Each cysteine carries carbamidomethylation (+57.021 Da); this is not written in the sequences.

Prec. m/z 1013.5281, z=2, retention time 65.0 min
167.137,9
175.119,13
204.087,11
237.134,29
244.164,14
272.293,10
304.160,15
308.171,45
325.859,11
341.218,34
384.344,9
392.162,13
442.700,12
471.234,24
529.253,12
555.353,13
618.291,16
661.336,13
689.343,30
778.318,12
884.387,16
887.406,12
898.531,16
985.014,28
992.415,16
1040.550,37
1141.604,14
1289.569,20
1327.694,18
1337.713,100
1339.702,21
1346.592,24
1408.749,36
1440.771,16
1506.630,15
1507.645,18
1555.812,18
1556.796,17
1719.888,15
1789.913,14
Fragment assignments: 175.119 y1; 1040.550 y11; 1141.604 y12; 1337.713 y14; 1408.749 y15; 1555.812 y16; 1789.913 y18; 237.134 b2; 308.171 b3; 471.234 b4; 689.343 b6
Candidate peptides:
1) VHAYFAPVTPPTAVAGSGQR (90%)
Mods: none; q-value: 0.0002; Source protein: F-box/LRR-repeat protein 2 (FBXL2, Q9UKC9); Location: 396-415; Organism: Homo sapiens; Neutral mass: 2025.042 Da; Stretches of unproven order: V1-H2, P7-V8, P10-Q19
Likely interfering peptide: MPYECGPSLDVCAQDER, charge 2, m/z 1013.92; its peaks: 304.160 y2; 392.162 b3; 778.318 y6; 1289.569 y11; 1346.592 y12; 1506.630 y13

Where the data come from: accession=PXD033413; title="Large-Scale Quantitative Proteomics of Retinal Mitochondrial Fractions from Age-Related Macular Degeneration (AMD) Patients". Derived from Homo sapiens. Conditions of this sample: material: retinal pigment epithelium, organelle-enriched fraction; clinical group: early AMD (Minnesota Grading System stage 2). Protein cleavage by trypsin. Acquired on Orbitrap Fusion Lumos.